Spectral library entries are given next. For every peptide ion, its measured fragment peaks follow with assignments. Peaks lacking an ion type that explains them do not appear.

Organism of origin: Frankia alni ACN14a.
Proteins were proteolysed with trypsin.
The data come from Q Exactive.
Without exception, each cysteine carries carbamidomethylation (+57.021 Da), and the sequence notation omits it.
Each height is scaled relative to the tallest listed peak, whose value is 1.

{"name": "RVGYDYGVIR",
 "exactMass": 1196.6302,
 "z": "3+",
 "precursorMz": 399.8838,
 "data": {"86.097": [0.15, "Imm-L/I"], "88.040": [0.08, "Imm-D"], "112.088": [0.04, "Imm-R-NH3"], "120.081": [0.02, "b2-NH3 2+"], "129.103": [0.11, "int(VG-CO)"], "136.076": [1.00, "Imm-Y"], "157.096": [0.03, "int(VG)"], "157.109": [0.02, "y1-H2O"], "158.092": [0.04, "y1-NH3"], "175.119": [0.25, "y1"], "193.097": [0.07, "int(GY-CO)"], "221.093": [0.04, "int(GY)"], "256.178": [0.03, "b2"], "271.177": [0.07, "y2-NH3"], "288.203": [0.22, "y2"], "313.198": [0.11, "b3"], "336.118": [0.03, "int(GYD)"], "387.272": [0.12, "y3"], "444.293": [0.52, "y4"], "448.267": [0.07, "a4"], "476.263": [0.11, "b4"], "521.276": [0.04, "y9 2+"], "574.263": [0.03, "b5-NH3"], "591.289": [0.56, "b5"], "607.358": [0.11, "y5"], "722.382": [0.02, "y6"], "793.363": [0.03, "b7-H2O"], "811.377": [0.04, "b7"]}}
How sure: very strong

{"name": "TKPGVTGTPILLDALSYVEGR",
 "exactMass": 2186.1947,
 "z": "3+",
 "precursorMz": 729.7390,
 "data": {"155.082": [0.04, "int(PG)"], "175.119": [0.11, "y1"], "183.150": [0.10, "int(PI-CO)"], "185.129": [0.04, "int(AL)"], "199.181": [0.06, "int(IL-CO)"], "201.124": [0.06, "int(VT)"], "211.144": [0.09, "int(PI)"], "212.139": [0.04, "b2-H2O"], "227.175": [0.06, "int(IL)"], "229.118": [0.11, "int(LD)"], "230.150": [0.17, "b2"], "232.141": [0.23, "y2"], "254.150": [0.08, "int(PGV)"], "300.156": [0.09, "int(LDA)"], "324.228": [0.06, "int(PIL)"], "342.203": [0.10, "int(LLD)"], "355.198": [0.04, "int(PGVT)"], "361.183": [0.13, "y3"], "382.246": [0.04, "int(KPGV)"], "460.252": [0.20, "y4"], "483.295": [0.04, "b5"], "513.267": [0.08, "int(PGVTGT)"], "524.316": [0.04, "b11-H2O 2+"], "533.322": [0.06, "b11 2+"], "552.341": [0.06, "int(PILLD)"], "623.314": [0.42, "y5"], "641.365": [0.04, "b7"], "647.374": [0.06, "b13 2+"], "710.347": [1.00, "y6"], "723.404": [0.08, "y13 2+"], "742.410": [0.12, "b8"], "823.431": [0.45, "y7"], "894.469": [0.30, "y8"], "934.537": [0.04, "b10-H2O"], "952.547": [0.35, "b10"], "991.481": [0.04, "y9-H2O"], "1009.496": [0.51, "y9"], "1065.626": [0.27, "b11"], "1122.581": [0.22, "y10"], "1235.666": [0.07, "y11"]}}
How sure: very strong

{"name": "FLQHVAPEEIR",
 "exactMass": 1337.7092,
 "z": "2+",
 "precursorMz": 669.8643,
 "data": {"101.071": [0.36, "Imm-Q"], "102.055": [0.18, "Imm-E"], "110.072": [0.43, "Imm-H"], "112.087": [0.09, "Imm-R-NH3"], "120.081": [0.37, "Imm-F"], "175.119": [1.00, "y1"], "233.165": [0.27, "a2"], "288.203": [0.33, "y2"], "475.757": [0.30, "y8 2+"], "498.279": [0.08, "a4"], "526.277": [0.21, "b4"], "530.783": [0.26, "y9-H2O 2+"], "531.274": [0.19, "y9-NH3 2+"], "643.341": [0.39, "y5"], "696.368": [0.09, "y6-H2O"], "714.379": [0.84, "y6"], "813.446": [0.59, "y7"], "950.503": [0.38, "y8"]}}
How sure: very strong

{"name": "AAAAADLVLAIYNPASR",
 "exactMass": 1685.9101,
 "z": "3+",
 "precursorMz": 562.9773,
 "data": {"136.076": [0.43, "Imm-Y"], "143.082": [0.46, "b2"], "175.119": [0.64, "y1"], "214.119": [0.27, "b3"], "285.158": [0.13, "b4"], "300.154": [0.12, "int(ADL)"], "413.211": [0.21, "y4-NH3"], "430.241": [0.62, "y4"], "544.286": [0.53, "y5"], "584.303": [0.21, "b7"], "683.374": [0.22, "b8"], "707.346": [1.00, "y6"], "820.435": [0.54, "y7"], "891.468": [0.58, "y8"], "1004.549": [0.30, "y9"]}}
How sure: very strong

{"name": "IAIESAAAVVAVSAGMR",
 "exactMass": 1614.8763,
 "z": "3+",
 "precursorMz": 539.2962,
 "data": {"157.133": [0.23, "a2"], "158.092": [0.20, "y1-NH3"], "175.119": [1.00, "y1"], "185.128": [0.29, "b2"], "363.181": [0.22, "y3"], "434.217": [0.30, "y4"], "521.249": [0.88, "y5"], "620.319": [0.69, "y6"], "656.359": [0.20, "b7"], "691.355": [0.89, "y7"], "727.399": [0.34, "b8"], "790.423": [0.46, "y8"], "826.471": [0.24, "b9"]}}
How sure: strong